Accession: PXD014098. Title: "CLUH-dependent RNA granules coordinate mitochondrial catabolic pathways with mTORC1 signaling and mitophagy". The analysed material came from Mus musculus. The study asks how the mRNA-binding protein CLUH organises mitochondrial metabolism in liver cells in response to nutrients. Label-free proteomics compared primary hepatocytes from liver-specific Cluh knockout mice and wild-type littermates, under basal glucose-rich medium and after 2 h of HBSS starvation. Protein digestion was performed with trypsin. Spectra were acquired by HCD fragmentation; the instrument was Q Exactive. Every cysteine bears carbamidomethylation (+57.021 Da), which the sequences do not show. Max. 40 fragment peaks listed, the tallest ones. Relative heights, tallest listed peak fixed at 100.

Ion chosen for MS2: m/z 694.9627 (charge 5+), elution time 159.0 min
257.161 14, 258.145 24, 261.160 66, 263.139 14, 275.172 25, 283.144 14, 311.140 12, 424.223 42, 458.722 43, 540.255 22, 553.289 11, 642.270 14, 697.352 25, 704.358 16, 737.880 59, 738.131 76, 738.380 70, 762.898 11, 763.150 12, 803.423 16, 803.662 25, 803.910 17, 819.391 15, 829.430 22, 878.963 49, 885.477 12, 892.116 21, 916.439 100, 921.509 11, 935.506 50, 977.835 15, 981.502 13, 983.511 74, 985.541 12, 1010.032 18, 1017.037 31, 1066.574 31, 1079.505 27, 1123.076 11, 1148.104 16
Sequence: LFYVPQRPYMTLGTLRDQVIYPDGKEDQK
Probability correct: 90%
PTMs: none; Calculated monoisotopic mass: 3469.7704 Da; Error: +1.9 ppm; Matched intensity: 46%; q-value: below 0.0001; From protein: ATP-binding cassette sub-family D member 3 (Abcd3, P55096); Residues: 505-533; Organism: Mus musculus; Observed mass: 3469.777 Da; Residues the ladder does not order: L1-F2, P5-L12, G13-I20, G24-D27, Q28-K29
Labelled peaks:
* 257.161 = y2-H2O
* 258.145 = y2-NH3
* 261.160 = b2
* 263.139 = internal YV
* 275.172 = y2
* 283.144 = internal FY-CO
* 311.140 = internal FY
* 424.223 = b3
* 458.722 = y8++
* 540.255 = y9++
* 642.270 = internal PDGKED
* 704.358 = y6
* 819.391 = y7
* 916.439 = y8
* 981.502 = y17++
* 983.511 = y25+++
* 1079.505 = y9